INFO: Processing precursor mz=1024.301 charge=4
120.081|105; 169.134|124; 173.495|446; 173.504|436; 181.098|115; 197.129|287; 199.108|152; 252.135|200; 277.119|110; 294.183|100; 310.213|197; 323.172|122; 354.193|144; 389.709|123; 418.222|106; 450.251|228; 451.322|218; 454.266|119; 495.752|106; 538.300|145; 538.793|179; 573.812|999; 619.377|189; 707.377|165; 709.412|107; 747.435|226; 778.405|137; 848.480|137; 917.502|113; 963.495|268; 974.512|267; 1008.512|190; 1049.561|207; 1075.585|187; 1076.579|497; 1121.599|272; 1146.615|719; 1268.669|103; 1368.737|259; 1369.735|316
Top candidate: [+304.2071]-AMQ[+0.9840]AAGQIPATALLPTMTPDGLAVTPTPVPVVGSQMTR
Match probability: 55%
Competing matches: something unlisted (45%)
Interpreted peaks: [(1076.579, "b8"), (1369.735, "y13+i"), (963.495, "b7"), (974.512, "y9"), (1368.737, "y13"), (707.377, "b4"), (778.405, "b5")]

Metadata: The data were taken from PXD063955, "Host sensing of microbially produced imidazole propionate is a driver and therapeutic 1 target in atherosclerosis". This sample is of Mus musculus origin. The sample was digested using trypsin. Data were collected with HCD fragmentation on Orbitrap Fusion.